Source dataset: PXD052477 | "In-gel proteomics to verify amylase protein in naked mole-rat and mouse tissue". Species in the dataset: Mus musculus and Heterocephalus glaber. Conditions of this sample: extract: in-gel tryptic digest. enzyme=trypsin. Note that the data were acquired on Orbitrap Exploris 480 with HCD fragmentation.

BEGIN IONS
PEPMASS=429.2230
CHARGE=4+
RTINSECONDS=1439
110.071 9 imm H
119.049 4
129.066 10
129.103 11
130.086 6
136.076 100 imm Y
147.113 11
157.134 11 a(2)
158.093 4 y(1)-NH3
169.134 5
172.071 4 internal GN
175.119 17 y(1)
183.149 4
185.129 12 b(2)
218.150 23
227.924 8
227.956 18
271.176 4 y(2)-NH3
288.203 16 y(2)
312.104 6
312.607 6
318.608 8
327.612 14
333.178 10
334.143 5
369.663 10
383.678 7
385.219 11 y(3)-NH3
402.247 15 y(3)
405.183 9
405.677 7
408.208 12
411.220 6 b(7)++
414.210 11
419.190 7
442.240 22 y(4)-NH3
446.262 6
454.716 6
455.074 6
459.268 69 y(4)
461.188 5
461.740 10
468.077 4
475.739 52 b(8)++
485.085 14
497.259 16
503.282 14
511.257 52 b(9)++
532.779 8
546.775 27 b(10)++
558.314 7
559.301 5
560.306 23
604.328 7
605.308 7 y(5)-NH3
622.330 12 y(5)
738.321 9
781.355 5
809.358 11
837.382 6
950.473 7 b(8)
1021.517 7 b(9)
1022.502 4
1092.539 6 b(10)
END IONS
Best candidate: ALVHERDEAAYGNLR (confident)
PTMs: none
Theoretical neutral mass: 1712.8594 Da
Precursor error: +2.0 ppm
Share of listed intensity explained: 55%
Cleavages seen: 9 of 14
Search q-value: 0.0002
Measured neutral mass: 1712.863 Da
Residues whose order the peaks leave open: A1-L2, V3-D7